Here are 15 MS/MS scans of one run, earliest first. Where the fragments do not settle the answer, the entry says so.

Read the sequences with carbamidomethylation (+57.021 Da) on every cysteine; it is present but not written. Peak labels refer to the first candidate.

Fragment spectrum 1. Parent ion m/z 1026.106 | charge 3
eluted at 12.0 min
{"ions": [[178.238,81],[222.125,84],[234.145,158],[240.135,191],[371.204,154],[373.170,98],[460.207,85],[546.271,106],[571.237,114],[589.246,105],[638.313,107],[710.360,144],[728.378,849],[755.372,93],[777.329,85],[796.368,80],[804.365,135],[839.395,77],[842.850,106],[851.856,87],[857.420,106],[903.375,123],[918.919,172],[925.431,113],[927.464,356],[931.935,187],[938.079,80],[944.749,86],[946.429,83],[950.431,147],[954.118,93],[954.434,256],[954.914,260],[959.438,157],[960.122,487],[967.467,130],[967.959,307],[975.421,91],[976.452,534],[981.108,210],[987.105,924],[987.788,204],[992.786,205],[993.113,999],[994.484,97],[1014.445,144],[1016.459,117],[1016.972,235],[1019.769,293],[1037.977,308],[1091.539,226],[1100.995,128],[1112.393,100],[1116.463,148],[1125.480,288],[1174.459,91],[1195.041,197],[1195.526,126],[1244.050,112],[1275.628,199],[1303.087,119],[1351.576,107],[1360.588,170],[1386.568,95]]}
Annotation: 234.145 (y2 +SK); 371.204 (y3 +H); 728.378 (y6 +PPY); 857.420 (y7 +E); 994.484 (y8 +H); 1091.539 (y9 +P); 546.271 (y9²⁺); 1275.628 (y11 +PS); 638.313 (y11²⁺); 796.368 (y14²⁺ +GMQ); 931.935 (y16²⁺ +RD); 1037.977 (y18²⁺ +PD); 373.170 (b3 +EKD); 589.246 (b5 +TD); 777.329 (b7 +ST); 1174.459 (b21²⁺); 710.360 (y6-H2O); 839.395 (y7-H2O); 976.452 (y8-H2O); 1100.995 (y20-H3PO4²⁺); 1195.041 (y22-H3PO4²⁺); 1303.087 (y24-H3PO4²⁺); 1360.588 (y25-H3PO4²⁺); 240.135 (b2-H2O); 571.237 (b5-H2O); 903.375 (b9-H3PO4); 1386.568 (b13-H3PO4); 851.856 (b16-H3PO4²⁺); 1125.480 (b21-H3PO4²⁺); 993.113 (prec-H3PO4³⁺); 1019.769 (prec-H2O³⁺); 460.207 (internal-KDTD)
Rank 1: EKDTDSTGS[Phospho]PDRDGMQPSPHEPPYHSK via the M+1 peak - 0.98

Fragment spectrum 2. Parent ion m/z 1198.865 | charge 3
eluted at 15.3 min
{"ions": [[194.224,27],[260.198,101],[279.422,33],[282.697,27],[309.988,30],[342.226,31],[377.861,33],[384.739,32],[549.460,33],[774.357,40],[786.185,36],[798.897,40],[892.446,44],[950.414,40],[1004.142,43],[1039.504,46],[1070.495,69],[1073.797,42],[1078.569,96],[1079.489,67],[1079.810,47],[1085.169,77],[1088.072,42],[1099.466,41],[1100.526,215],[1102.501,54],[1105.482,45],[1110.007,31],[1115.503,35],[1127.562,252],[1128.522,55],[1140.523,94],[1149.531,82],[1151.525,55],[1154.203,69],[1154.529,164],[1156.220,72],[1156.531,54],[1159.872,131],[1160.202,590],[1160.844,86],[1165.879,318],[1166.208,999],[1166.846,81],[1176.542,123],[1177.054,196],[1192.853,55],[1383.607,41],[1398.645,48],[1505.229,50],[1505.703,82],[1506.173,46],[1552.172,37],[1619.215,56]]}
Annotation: 260.198 (y2 +IK); 892.446 (y9); 1039.504 (y10 +F); 798.897 (y15²⁺); 1070.495 (y20²⁺); 1156.531 (y22²⁺ +GD); 1383.607 (y27²⁺); 950.414 (b19-H3PO4²⁺); 1165.879 (prec-H3PO4³⁺); 1192.853 (prec-NH3³⁺); 1166.208 (prec-H3PO4³⁺ M+1)
Rank 1: S[Phospho]SSKDSRPSQAAGDNQGDEAKEQTFSGGTSQDIK via the M+1 peak - 0.25 or SSS[Phospho]KDSRPSQAAGDNQGDEAKEQTFSGGTSQDIK via the M+1 peak - 0.10 or SS[Phospho]SKDSRPSQAAGDNQGDEAKEQTFSGGTSQDIK via the M+1 peak - 0.10 or SSSKDS[Phospho]RPSQAAGDNQGDEAKEQTFSGGTSQDIK via the M+1 peak - 0.05

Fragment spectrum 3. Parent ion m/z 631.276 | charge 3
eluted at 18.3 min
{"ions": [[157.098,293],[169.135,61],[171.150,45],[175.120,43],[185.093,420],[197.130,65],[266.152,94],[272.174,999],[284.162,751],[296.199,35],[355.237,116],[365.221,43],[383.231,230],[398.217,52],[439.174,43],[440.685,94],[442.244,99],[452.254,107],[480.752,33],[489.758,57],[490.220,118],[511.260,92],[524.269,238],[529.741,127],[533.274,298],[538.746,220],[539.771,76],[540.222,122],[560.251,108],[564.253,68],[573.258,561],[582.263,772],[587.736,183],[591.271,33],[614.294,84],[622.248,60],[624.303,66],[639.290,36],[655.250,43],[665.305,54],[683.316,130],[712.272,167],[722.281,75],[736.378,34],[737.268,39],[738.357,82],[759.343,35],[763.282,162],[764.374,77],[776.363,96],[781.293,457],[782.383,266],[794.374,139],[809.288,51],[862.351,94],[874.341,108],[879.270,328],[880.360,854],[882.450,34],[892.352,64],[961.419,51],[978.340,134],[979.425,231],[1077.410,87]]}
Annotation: no assignments
Rank 1: none found

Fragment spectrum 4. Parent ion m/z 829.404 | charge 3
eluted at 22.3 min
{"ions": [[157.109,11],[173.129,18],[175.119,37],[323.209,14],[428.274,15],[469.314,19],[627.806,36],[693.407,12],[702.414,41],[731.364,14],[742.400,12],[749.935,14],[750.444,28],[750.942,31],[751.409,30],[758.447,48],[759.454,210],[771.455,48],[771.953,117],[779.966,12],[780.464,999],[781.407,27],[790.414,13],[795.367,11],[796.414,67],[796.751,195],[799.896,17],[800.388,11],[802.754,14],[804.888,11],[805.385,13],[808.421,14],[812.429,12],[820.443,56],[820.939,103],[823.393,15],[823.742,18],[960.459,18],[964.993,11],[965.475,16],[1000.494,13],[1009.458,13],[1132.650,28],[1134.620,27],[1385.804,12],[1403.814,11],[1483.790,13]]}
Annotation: 175.119 (y1 +R); 965.475 (y16²⁺); 960.459 (b16²⁺); 157.109 (y1-H2O); 823.393 (prec-NH3³⁺)
Rank 1: RDHFGFPPEKPWGPRDFDER via the M+1 peak - 0.60 or MRGSPAPSSASSSASDLSRSPAHSR - 0.15

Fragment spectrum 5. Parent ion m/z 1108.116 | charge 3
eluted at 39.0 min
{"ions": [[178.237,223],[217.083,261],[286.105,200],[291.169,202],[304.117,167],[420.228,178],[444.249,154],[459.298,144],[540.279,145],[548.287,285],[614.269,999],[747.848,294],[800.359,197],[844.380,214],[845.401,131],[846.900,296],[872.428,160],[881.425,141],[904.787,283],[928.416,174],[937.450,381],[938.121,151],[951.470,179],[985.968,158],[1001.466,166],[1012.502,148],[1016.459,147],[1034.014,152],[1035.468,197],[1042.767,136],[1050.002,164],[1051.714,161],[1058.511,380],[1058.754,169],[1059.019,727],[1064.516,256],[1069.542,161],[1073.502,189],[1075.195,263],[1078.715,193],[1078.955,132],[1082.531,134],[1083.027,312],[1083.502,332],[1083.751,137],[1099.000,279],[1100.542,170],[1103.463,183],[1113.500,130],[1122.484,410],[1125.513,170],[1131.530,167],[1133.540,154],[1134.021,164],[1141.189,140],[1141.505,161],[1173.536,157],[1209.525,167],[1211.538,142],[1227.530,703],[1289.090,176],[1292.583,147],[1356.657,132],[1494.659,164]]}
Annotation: 291.169 (y3 +SGK); 800.359 (y7); 928.416 (y8 +Q); 1227.530 (y11 +PSD); 614.269 (y11²⁺); 747.848 (y14²⁺ +GPL); 846.900 (y16²⁺ +PT); 1122.484 (y21²⁺); 217.083 (b2 +TD); 304.117 (b3 +S); 1209.525 (y11-H2O); 1073.502 (y21-H3PO4²⁺); 286.105 (b3-H2O)
Rank 1: TDSFSNTASS[Phospho]PDATS[Phospho]PTGPLPSDQHQEDSGK via the M+1 peak - 0.30 or TDSFS[Phospho]NTASSPDATS[Phospho]PTGPLPSDQHQEDSGK via the M+1 peak - 0.20 or TDSFSNT[Phospho]ASSPDATS[Phospho]PTGPLPSDQHQEDSGK via the M+1 peak - 0.10 or TDSFSNTAS[Phospho]SPDATS[Phospho]PTGPLPSDQHQEDSGK via the M+1 peak - 0.10

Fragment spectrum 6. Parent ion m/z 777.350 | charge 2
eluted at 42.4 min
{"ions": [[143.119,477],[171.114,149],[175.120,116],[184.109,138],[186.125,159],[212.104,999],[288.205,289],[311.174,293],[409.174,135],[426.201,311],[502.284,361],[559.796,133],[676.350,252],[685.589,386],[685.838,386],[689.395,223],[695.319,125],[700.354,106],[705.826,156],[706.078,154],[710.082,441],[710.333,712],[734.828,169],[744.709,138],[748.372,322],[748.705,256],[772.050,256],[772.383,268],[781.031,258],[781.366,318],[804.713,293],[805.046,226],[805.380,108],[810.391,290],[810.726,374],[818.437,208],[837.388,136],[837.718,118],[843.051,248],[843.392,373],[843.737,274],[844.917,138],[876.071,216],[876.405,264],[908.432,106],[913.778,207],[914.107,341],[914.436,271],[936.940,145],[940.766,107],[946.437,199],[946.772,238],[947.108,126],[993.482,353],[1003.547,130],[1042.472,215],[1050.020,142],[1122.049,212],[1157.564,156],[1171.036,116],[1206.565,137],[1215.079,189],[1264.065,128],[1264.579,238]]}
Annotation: no assignments
Rank 1: unassigned

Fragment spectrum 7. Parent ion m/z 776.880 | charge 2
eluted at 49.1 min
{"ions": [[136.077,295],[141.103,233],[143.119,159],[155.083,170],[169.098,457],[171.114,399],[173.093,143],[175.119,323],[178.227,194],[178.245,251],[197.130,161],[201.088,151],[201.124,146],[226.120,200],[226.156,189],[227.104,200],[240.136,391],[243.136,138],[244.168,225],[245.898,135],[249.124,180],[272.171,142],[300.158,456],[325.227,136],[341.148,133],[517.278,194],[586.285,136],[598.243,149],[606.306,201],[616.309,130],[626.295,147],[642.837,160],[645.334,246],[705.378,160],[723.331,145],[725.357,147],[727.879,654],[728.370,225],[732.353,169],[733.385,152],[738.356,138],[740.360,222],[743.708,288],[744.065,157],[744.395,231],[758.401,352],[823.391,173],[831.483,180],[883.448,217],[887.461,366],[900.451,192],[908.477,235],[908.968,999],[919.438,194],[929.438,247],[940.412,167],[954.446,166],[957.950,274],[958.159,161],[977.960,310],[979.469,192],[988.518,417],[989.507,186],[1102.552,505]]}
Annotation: 175.119 (y1 +R); 517.278 (y4 +DVQ); 645.334 (y5 +Q); 887.461 (y7 +EL); 988.518 (y8 +T); 1102.552 (y9 +N); 171.114 (b2 +LG); 642.837 (y11-H3PO4²⁺); 240.136 (b3-H3PO4); 143.119 (a2); 727.879 (prec-H3PO4²⁺)
Rank 1: LGS[Phospho]INTELQDVQR - 0.99

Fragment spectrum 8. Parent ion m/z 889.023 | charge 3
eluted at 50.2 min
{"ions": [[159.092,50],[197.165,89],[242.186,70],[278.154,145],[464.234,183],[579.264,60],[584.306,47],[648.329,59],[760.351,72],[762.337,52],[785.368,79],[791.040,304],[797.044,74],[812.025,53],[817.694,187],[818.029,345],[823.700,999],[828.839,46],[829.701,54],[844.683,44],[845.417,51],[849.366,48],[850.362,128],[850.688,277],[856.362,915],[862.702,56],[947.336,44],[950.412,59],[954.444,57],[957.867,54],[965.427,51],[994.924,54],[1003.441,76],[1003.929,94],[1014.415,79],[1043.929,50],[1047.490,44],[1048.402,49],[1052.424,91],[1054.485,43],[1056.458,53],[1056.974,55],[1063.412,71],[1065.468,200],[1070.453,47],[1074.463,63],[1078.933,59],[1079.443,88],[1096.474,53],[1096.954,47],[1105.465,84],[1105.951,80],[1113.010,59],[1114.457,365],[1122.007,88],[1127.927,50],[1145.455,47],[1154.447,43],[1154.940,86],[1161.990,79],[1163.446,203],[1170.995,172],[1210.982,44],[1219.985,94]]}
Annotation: 278.154 (y2 +MK); 464.234 (y3 +W); 579.264 (y4 +D); 947.336 (y7 +SNS[Phospho]); 242.186 (b2 +KI); 849.366 (y7-H3PO4); 950.412 (y8-H3PO4); 1063.412 (y17-H3PO4²⁺); 1127.927 (y18-H3PO4²⁺); 1163.446 (y19-H3PO4²⁺); 1219.985 (y20-H3PO4²⁺); 584.306 (b10-H3PO4²⁺); 648.329 (b11-H3PO4²⁺); 760.351 (b13-H3PO4²⁺); 1052.424 (b18-H3PO4²⁺); 1145.455 (b19-H3PO4²⁺); 1210.982 (b20-H3PO4²⁺); 856.362 (prec-H3PO4³⁺); 159.092 (imm W)
Rank 1: KIAELEEERS[Phospho]QGS[Phospho]TSNS[Phospho]DWMK - 0.70 or KIAELEEERS[Phospho]QGS[Phospho]TS[Phospho]NSDWMK - 0.30

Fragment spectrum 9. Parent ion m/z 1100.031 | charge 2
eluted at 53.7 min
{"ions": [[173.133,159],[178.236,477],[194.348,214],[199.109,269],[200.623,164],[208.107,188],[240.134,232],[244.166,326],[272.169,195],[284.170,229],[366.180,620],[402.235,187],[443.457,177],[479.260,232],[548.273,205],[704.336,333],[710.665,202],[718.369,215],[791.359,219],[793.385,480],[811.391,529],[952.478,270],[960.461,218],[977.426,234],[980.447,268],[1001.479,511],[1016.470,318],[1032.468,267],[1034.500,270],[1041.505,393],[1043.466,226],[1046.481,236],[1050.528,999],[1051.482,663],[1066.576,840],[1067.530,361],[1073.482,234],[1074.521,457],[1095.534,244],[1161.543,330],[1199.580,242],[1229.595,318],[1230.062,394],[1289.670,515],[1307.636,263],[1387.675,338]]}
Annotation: 244.166 (y2 +PK); 402.235 (y4 +SA); 1066.576 (y10); 366.180 (b3 +LDH); 479.260 (b4 +L); 811.391 (b8); 1289.670 (y13-H3PO4); 793.385 (b8-H2O); 1034.500 (b11-H3PO4); 1050.528 (prec-H3PO4²⁺)
Rank 1: LDHLSSSAPGS[Phospho]PPDLLESAPK via the M+1 peak - 0.90

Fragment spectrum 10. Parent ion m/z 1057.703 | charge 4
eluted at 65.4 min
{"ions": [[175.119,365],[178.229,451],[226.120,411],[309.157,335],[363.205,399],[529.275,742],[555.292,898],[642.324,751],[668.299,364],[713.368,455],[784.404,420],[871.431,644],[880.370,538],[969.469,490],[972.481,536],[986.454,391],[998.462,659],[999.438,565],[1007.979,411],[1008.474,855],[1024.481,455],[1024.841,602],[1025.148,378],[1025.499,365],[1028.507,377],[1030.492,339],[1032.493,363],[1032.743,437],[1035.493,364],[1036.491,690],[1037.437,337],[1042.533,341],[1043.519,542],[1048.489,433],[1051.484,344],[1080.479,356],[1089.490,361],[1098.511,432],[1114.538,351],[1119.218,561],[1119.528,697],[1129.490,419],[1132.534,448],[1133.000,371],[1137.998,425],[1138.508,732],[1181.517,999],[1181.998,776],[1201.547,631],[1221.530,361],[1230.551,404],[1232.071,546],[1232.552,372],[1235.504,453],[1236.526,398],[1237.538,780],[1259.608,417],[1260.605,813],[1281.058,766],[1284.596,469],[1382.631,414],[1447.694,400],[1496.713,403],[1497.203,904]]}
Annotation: 175.119 (y1 +R); 529.275 (y4 +PQE); 880.370 (y7 +PSS[Phospho]); 1235.504 (y10 +PEE); 1137.998 (y19²⁺); 1181.517 (y20²⁺ +S); 1281.058 (y22²⁺ +AQ); 1129.490 (y19-NH3²⁺); 1132.534 (y20-H3PO4²⁺); 1236.526 (y21-H2O²⁺); 1232.071 (y22-H3PO4²⁺); 1382.631 (y25-H3PO4²⁺); 1138.508 (y19²⁺ M+1)
Rank 1: ASQPS[Phospho]PPAQEAGYSTLAQSYTPDHPSELPEEPSS[Phospho]PQER via the M+2 peak - 0.30 or ASQPS[Phospho]PPAQEAGYSTLAQSYTPDHPSELPEEPS[Phospho]SPQER via the M+2 peak - 0.05 or ASQPSPPAQEAGYS[Phospho]TLAQSYTPDHPSELPEEPSS[Phospho]PQER via the M+2 peak - 0.05

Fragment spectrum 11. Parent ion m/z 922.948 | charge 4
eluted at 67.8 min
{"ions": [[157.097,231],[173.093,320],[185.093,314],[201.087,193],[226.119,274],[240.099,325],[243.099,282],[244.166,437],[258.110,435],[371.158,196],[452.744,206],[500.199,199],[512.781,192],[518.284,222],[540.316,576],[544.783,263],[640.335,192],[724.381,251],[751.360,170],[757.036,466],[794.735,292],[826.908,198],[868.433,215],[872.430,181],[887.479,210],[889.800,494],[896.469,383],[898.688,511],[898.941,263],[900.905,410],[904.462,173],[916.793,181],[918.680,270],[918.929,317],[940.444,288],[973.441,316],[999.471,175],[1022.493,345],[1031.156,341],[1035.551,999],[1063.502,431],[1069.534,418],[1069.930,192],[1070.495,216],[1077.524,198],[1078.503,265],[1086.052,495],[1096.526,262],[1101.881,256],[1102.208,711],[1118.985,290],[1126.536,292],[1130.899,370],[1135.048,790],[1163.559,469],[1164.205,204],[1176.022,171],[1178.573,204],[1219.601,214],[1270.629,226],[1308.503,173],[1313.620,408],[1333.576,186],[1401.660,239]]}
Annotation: 244.166 (y2 +PK); 1035.551 (y9); 518.284 (y9²⁺); 1022.493 (y17²⁺); 1135.048 (y19²⁺ +PQ); 757.036 (y19³⁺); 1069.534 (y27³⁺); 1101.881 (y28³⁺ +P); 201.087 (b2 +EA); 940.444 (y16-NH3²⁺); 1077.524 (y18-H2O²⁺); 1086.052 (y19-H3PO4²⁺); 1126.536 (y19-NH3²⁺); 1270.629 (b12-H2O); 1401.660 (b13-H2O); 173.093 (a2); 1102.208 (y28³⁺ M+1)
Rank 1: EAPSPLMIHSPQMPQFQSLTHQS[Phospho]PPQQNVQPK via the M+1 peak - 0.35 or EAPSPLMIHSPQMPQFQS[Phospho]LTHQSPPQQNVQPK via the M+1 peak - 0.15 or EAPSPLMIHSPQMPQFQSLT[Phospho]HQSPPQQNVQPK via the M+1 peak - 0.05

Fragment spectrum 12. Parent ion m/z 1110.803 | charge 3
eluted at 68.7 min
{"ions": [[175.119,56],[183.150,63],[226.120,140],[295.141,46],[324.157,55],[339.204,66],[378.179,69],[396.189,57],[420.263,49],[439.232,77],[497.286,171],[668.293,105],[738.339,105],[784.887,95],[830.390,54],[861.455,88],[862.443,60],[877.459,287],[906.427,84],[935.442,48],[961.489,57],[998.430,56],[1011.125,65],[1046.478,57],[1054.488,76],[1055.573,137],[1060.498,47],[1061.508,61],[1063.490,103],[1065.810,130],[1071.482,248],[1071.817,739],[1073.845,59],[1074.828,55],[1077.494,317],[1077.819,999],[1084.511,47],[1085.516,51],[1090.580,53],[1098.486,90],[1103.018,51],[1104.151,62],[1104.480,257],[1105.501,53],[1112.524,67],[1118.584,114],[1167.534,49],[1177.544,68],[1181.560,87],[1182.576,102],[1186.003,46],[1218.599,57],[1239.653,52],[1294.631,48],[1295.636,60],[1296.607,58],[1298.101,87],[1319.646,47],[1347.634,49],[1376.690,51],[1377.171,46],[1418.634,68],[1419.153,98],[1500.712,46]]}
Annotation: 175.119 (y1 +R); 861.455 (y7); 1218.599 (y10 +EID); 1298.101 (y22²⁺); 1046.478 (y18-H2O²⁺); 1103.018 (y19-H2O²⁺); 1418.634 (y25-H3PO4²⁺); 1077.494 (prec-H3PO4³⁺); 1104.151 (prec-H2O³⁺); 1104.480 (prec-NH3³⁺); 1077.819 (prec-H3PO4³⁺ M+1)
Rank 1: EAGHGS[Phospho]DKEDISRDTEGMDEIDLAEMELR via the M+2 peak - 0.35 or EAGHGSDKEDIS[Phospho]RDTEGMDEIDLAEMELR via the M+2 peak - 0.15 or EAGHGSDKEDISRDT[Phospho]EGMDEIDLAEMELR via the M+2 peak - 0.10

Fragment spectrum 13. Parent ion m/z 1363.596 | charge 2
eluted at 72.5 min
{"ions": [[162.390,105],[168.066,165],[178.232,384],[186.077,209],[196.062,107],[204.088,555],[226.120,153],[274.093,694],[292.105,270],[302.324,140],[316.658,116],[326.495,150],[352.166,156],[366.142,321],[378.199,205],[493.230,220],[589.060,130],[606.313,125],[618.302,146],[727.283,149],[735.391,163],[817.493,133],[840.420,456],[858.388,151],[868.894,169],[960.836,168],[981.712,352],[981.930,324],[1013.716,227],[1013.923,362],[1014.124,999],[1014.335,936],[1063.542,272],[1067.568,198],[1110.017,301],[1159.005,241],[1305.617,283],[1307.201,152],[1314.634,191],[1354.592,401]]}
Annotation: 378.199 (y4); 493.230 (y5 +D); 606.313 (y6 +L); 840.420 (y8 +SF); 226.120 (b2 +QP); 618.302 (b6-NH3); 1354.592 (prec-NH3²⁺)
Rank 1: QPPSPQGS[Phospho]PEDDTLEQVSFLDSSGK via the M+1 peak - 0.20 or QPPS[Phospho]PQ[Deamidated]GSPEDDTLEQVSFLDSSGK - 0.15 or QPPSPQGSPEDDT[Phospho]LEQVSFLDSSGK via the M+1 peak - 0.10 or QPPSPQGSPEDDTLEQVS[Phospho]FLDSSGK via the M+1 peak - 0.05

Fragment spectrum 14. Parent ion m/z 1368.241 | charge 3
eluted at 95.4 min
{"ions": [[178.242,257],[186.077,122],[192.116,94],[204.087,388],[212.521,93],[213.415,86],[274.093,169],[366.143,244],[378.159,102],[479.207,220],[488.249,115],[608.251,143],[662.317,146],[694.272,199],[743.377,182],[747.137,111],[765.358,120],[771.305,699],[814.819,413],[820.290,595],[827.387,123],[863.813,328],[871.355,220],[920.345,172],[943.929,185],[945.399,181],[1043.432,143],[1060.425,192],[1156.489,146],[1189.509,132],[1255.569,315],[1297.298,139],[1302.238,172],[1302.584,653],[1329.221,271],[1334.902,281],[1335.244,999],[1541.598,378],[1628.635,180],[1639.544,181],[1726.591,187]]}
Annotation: 479.207 (y4); 608.251 (y5 +E); 945.399 (y8 +EAH); 1060.425 (y9 +D); 1639.544 (y14); 820.290 (y14²⁺); 1726.591 (y15 +S); 863.813 (y15²⁺); 920.345 (y16²⁺ +L); 488.249 (b4); 662.317 (b6 +SS); 1043.432 (b9 +VS[Phospho]D); 1156.489 (b10 +L); 1255.569 (b11 +V); 943.929 (b17²⁺); 694.272 (y12-H3PO4²⁺); 1541.598 (y14-H3PO4); 771.305 (y14-H3PO4²⁺); 1628.635 (y15-H3PO4); 814.819 (y15-H3PO4²⁺); 871.355 (y16-H3PO4²⁺); 743.377 (b7-H2O); 827.387 (b15-NH3²⁺); 1334.902 (prec-H3PO4³⁺); 1335.244 (prec-H3PO4³⁺ M+1)
Rank 1: TETRSSVS[Phospho]DLVNSLTSEMLMLSPGS[Phospho]EEDEAHEGCSR via the M+2 peak - 0.60 or TETRS[Phospho]SVSDLVNSLTSEMLMLSPGS[Phospho]EEDEAHEGCSR via the M+2 peak - 0.15 or TETRSS[Phospho]VSDLVNSLTSEMLMLSPGS[Phospho]EEDEAHEGCSR via the M+2 peak - 0.10

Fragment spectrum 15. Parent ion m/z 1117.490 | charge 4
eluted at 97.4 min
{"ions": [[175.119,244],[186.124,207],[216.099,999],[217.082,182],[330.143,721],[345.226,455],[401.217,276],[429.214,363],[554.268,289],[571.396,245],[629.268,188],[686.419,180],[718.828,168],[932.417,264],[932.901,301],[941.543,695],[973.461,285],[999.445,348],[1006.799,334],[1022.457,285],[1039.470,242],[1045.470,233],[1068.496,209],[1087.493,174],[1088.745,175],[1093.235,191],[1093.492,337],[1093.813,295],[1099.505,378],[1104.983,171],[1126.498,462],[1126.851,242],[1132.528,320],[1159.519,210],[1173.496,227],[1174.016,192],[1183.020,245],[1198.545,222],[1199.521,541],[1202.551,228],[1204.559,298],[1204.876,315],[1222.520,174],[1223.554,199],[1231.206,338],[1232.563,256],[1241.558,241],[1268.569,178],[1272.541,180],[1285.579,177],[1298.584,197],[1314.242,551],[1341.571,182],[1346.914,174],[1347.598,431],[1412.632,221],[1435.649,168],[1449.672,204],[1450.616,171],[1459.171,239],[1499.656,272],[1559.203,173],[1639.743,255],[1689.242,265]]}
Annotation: 554.268 (y4); 999.445 (y8); 1199.521 (y10 +AE); 1298.584 (y11 +V); 1435.649 (y12 +H); 1222.520 (y21²⁺); 216.099 (b2 +SQ); 330.143 (b3 +N); 429.214 (b4 +V); 1104.983 (y20-H3PO4²⁺); 1449.672 (y26-H3PO4²⁺); 629.268 (b6-H2O); 401.217 (a4)
Rank 1: SQNVSMESEVYDTPENIVHGS[Phospho]GSQLFDHVAECLGDFMEK via the M+1 peak - 0.30 or SQNVSMESEVYDTPENIVHGSGS[Phospho]QLFDHVAECLGDFMEK via the M+1 peak - 0.30 or SQNVSMESEVY[Phospho]DTPENIVHGSGSQLFDHVAECLGDFMEK via the M+1 peak - 0.10 or SQNVSMESEVYDTPENIVHGS[Phospho]GSQ[Deamidated]LFDHVAECLGDFMEK - 0.05

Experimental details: The sample was prepared from Mus musculus. Cortex homogenized in ammonium bicarbonate with inhibitors, acetone precipitated, reduced/alkylated (iodoethanol), barocycler trypsin digestion, C18 desalting, PolyMAC phosphopeptide enrichment; nanoLC C18 160-min gradient, Orbitrap Fusion Lumos DDA HCD. The sample: strain: C57; material: sensorimotor cortex homogenate; treatment: alpha-synuclein preformed fibrils; time: 3 months post-injection; extract: phosphopeptide enrichment (PolyMAC). The enzyme used for digestion was trypsin. MS2 spectra: HCD, acquired on Orbitrap Fusion Lumos.